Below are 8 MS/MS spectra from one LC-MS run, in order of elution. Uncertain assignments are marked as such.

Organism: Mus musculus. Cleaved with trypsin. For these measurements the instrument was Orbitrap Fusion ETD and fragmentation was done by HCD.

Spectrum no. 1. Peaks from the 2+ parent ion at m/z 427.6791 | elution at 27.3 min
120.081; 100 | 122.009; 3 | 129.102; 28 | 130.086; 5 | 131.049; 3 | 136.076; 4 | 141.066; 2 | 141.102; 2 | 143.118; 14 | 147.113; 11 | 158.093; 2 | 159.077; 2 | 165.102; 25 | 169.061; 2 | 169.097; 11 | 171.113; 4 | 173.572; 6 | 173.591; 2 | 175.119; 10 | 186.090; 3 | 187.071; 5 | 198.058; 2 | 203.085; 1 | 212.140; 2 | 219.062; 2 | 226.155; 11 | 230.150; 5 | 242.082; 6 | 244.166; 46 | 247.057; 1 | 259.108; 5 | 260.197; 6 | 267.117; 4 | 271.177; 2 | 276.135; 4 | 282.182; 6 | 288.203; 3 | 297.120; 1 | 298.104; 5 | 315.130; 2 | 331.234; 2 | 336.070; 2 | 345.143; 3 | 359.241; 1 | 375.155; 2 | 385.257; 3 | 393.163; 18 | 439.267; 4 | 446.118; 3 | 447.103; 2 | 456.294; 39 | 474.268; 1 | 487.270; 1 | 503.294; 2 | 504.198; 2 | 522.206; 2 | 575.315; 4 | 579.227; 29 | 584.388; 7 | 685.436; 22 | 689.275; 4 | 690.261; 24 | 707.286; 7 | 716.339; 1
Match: FQGEC[Methylthio]PK
Est. probability: 0.99
Interpreted peaks:
120.081	immonium F
129.102	y1-H2O
130.086	y1-NH3
147.113	y1
159.077	internal GE-CO
169.061	internal GE-H2O
187.071	internal GE
219.062	internal C[Methylthio]P-CO
226.155	y2-H2O
244.166	y2
247.057	internal C[Methylthio]P
259.108	b2-NH3
276.135	b2
297.120	internal QGE-H2O
315.130	internal QGE
336.070	internal GEC[Methylthio]
345.143	y6-H2O 2+
375.155	y3-H2O
393.163	y3
504.198	y4-H2O
522.206	y4
579.227	y5
689.275	y6-H2O
690.261	y6-NH3
707.286	y6

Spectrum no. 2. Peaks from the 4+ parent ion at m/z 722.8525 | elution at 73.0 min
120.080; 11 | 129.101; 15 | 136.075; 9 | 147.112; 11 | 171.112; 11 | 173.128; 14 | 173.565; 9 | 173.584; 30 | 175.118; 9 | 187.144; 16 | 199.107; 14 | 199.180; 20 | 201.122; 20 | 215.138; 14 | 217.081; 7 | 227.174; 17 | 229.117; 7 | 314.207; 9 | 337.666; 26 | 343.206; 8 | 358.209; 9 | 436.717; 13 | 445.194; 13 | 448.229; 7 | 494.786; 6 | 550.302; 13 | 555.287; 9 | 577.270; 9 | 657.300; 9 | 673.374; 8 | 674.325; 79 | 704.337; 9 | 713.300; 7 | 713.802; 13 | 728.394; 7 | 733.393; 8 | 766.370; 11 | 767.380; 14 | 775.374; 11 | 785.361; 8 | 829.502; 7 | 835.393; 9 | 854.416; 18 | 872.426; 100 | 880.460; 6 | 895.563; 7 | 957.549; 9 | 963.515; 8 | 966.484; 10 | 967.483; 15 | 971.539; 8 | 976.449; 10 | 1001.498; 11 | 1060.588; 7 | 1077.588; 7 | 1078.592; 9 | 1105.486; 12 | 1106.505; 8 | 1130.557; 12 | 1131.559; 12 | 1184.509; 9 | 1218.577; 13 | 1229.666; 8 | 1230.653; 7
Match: TSNTNGVDTILDKVDGVSAEPTPESWR
Est. probability: 0.60
Interpreted peaks:
175.118	y1
337.666	y5 2+
436.717	y7 2+
448.229	y3
577.270	y4
657.300	y5-NH3
674.325	y5
775.374	y6
854.416	y7-H2O
872.426	y7

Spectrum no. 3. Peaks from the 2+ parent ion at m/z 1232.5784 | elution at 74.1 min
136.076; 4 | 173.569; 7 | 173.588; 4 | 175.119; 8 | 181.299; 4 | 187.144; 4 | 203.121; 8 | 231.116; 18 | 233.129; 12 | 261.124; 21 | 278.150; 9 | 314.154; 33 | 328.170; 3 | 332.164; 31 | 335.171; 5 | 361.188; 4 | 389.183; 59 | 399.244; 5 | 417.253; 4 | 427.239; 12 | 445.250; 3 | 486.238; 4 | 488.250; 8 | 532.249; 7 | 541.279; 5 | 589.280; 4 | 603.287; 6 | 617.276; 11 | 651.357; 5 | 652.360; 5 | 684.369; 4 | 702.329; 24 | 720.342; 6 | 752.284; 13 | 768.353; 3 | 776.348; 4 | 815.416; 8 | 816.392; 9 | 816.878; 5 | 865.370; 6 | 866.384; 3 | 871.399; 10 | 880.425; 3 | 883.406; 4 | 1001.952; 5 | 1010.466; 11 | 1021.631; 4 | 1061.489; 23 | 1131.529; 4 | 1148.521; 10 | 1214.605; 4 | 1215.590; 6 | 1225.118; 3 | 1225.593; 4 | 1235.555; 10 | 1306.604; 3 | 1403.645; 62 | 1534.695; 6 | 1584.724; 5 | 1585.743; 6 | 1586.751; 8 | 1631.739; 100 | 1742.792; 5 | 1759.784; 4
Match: VMTIPYQPMPASSPVIC[Methylthio]AGGQDR
Est. probability: 0.99
Interpreted peaks:
136.076	immonium Y
175.119	y1
203.121	a2
231.116	b2
233.129	internal PY-CO
261.124	internal PY
314.154	b3-H2O
332.164	b3
389.183	internal PYQ
417.253	a4
427.239	b4-H2O
445.250	b4
486.238	internal PYQP
532.249	y5
603.287	y6
617.276	internal PYQPM
702.329	y14 2+
752.284	y7
815.416	b7-H2O
816.392	b7-NH3
865.370	y8
871.399	y17-H2O 2+
1001.952	y19-NH3 2+
1010.466	y19 2+
1061.489	y10
1148.521	y11
1235.555	y12
1306.604	y13
1534.695	y15
1631.739	y16
1759.784	y17

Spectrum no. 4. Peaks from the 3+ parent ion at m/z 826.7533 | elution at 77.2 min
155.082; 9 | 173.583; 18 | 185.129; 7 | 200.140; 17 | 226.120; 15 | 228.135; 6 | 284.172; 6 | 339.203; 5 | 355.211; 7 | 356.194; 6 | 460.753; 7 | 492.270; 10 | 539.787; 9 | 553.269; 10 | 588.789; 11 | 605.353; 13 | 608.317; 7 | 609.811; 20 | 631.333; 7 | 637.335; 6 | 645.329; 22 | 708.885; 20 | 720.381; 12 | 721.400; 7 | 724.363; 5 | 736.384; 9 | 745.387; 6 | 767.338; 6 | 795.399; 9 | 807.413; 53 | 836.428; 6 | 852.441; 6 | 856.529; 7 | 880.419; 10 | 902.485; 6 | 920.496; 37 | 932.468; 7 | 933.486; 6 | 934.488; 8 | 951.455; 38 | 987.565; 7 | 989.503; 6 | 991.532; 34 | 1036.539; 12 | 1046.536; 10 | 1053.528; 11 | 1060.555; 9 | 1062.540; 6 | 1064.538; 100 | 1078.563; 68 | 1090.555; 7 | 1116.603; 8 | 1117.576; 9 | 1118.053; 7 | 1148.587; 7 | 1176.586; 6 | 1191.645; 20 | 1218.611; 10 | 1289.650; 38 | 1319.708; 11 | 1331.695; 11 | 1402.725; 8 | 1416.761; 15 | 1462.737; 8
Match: NLQQQYLQMSQEMTELRPLK
Est. probability: 0.90
Interpreted peaks:
200.140	a2
228.135	b2
356.194	b3
852.441	y14 2+
856.529	y7
987.565	y8
989.503	y16-NH3 2+
1053.528	y17-NH3 2+
1116.603	y9
1331.695	y11
1462.737	y12

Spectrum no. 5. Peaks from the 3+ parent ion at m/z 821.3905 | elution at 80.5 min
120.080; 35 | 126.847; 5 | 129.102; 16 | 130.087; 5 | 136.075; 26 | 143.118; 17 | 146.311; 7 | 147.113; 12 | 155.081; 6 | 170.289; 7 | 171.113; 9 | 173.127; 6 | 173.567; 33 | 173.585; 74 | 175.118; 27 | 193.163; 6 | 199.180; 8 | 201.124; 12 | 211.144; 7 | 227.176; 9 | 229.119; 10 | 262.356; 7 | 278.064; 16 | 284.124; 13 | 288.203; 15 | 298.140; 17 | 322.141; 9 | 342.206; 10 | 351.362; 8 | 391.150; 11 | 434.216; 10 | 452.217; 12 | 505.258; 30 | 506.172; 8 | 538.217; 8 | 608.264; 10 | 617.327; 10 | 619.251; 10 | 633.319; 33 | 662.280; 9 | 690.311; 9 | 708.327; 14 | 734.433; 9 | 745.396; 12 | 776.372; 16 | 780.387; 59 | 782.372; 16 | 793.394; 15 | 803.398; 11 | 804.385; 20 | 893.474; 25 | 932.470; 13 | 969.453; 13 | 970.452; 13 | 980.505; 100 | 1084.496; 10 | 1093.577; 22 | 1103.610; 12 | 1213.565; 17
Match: AVTGYTDPYTGDQISLFQAMQR
Est. probability: 0.90
Interpreted peaks:
120.080	immonium F
136.075	immonium Y
143.118	a2
171.113	b2
175.118	y1
201.124	internal VT
322.141	internal TGY
434.216	y3
505.258	y4
633.319	y5
662.280	internal PYTGDQ
690.311	b7-H2O
708.327	b7
780.387	y6
893.474	y7
980.505	y8
1093.577	y9

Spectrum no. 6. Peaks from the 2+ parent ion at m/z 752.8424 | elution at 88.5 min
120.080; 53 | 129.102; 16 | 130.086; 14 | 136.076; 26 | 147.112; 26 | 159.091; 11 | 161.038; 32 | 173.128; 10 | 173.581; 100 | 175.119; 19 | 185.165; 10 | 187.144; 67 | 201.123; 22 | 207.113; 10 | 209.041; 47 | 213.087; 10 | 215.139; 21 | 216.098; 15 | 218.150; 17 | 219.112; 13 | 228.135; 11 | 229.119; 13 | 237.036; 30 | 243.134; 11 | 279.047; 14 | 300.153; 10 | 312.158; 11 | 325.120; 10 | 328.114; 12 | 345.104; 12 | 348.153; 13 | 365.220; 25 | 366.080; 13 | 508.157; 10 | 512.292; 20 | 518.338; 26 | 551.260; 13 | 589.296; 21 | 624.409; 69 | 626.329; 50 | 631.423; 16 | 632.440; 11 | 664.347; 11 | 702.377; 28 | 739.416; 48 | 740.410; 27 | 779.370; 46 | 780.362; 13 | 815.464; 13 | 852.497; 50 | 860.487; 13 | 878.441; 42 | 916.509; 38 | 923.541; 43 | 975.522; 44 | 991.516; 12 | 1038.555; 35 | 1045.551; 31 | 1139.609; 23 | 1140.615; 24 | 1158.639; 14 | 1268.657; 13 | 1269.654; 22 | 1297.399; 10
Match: SC[Methylthio]ETDALINFFAK
Est. probability: 0.99
Interpreted peaks:
120.080	immonium F
129.102	y1-H2O
130.086	y1-NH3
147.112	y1
201.123	y2-NH3
209.041	a2
218.150	y2
237.036	b2
365.220	y3
366.080	b3
512.292	y4
626.329	y5
739.416	y6
852.497	y7
923.541	y8
1038.555	y9
1139.609	y10
1140.615	y10 isotope
1268.657	y11

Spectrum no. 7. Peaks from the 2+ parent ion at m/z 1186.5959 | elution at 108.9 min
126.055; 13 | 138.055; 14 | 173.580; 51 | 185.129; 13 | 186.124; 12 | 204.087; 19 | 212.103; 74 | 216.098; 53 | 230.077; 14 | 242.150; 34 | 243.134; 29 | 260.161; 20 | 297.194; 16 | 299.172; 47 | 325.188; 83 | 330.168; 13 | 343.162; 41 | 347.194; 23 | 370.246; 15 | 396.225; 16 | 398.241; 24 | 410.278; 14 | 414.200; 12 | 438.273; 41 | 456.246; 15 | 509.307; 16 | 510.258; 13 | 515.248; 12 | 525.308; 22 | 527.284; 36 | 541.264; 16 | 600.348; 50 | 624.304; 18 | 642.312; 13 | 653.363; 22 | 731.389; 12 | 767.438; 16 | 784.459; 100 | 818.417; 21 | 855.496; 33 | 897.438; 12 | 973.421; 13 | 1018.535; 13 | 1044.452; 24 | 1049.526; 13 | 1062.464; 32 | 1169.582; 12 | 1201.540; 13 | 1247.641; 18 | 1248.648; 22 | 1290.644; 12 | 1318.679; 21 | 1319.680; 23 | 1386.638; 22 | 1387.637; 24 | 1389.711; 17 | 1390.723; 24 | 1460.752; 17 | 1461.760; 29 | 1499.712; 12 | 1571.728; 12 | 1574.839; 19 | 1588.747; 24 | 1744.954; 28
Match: ALNVEPDGTGLTC[Methylthio]SLAPNILSQL
Est. probability: 0.90
Interpreted peaks:
185.129	b2
216.098	internal GTG
242.150	y2-H2O
243.134	y2-NH3
260.161	y2
299.172	b3
325.188	internal PNI
330.168	y3-NH3
343.162	internal NVE
347.194	y3
370.246	a4
396.225	internal LAPN
398.241	b4
438.273	internal PNIL
456.246	internal LNVE
510.258	b5-NH3
525.308	internal PNILS
527.284	b5
541.264	internal PDGTGL
653.363	internal PNILSQ
767.438	y7-NH3
784.459	y7
855.496	y8
897.438	b9
1049.526	b11-H2O
1588.747	b16

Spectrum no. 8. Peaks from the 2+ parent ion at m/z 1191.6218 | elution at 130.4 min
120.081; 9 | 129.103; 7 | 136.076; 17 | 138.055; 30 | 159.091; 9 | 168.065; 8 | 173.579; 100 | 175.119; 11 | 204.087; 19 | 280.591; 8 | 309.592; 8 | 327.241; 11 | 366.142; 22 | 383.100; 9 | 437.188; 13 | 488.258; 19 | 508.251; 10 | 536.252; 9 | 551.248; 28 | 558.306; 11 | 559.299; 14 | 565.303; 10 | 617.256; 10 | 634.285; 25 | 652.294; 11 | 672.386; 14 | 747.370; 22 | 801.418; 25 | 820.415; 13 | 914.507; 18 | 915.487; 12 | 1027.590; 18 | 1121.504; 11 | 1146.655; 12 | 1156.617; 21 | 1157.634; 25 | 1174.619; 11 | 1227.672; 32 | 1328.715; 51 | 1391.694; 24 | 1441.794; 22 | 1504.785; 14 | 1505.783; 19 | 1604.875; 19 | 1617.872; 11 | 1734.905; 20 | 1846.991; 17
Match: [Gln->pyro-Glu]-QPENVTLLLSLLEEFDFHVR
Est. probability: 0.90
Interpreted peaks:
120.081	immonium F
175.119	y1
551.248	b5
634.285	b6-H2O
652.294	b6
747.370	b7-H2O
820.415	y6
1391.694	y11
1504.785	y12
1505.783	y12 isotope
1617.872	y13